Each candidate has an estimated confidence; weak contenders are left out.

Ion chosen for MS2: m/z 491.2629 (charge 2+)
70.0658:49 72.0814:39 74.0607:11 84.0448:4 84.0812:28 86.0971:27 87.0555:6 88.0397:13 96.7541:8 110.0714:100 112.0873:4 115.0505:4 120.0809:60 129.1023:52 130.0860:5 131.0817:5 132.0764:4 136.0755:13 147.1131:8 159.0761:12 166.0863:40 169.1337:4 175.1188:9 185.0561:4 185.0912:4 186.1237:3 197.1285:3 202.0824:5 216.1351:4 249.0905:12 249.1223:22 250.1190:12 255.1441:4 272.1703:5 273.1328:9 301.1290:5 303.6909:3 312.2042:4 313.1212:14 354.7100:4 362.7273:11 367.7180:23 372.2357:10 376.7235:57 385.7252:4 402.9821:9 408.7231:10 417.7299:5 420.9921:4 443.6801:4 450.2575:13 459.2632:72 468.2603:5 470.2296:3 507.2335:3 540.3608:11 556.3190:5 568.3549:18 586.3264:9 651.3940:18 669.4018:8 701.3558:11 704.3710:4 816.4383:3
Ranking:
- SKRPVTM[Oxidation]F, 0.99
PTMs: oxidation on M7; Molecular formula: C43H72N12O12S; Theoretical neutral mass: 980.5113 Da; Mass error: -0.1 ppm; Cleavages seen: 5 of 7; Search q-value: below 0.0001; Precursor neutral mass: 980.511 Da; Residues the ladder does not order: S1-K2, P4-V5
Peak identities: 166.0863 y1; 313.1212 y2; 216.1351 b2; 372.2357 b3; 568.3549 b5; 669.4018 b6; 816.4383 b7; 408.7231 b7^2+; 249.1223 y2-CH4SO; 651.3940 b6-H2O; 540.3608 a5; 459.2632 p-CH4SO^2+; 70.0658 imm P; 72.0814 imm V; 74.0607 imm T; 84.0812 imm K-NH3; 112.0873 imm R-NH3; 120.0809 imm F

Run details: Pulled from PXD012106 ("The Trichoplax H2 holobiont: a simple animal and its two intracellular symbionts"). Material from Trichoplax sp. H2 was analysed. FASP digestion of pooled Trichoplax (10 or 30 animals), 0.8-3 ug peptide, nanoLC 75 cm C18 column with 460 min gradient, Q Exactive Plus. Sample details: material: whole animals. Protease for the digest: trypsin. Fragmentation method: HCD.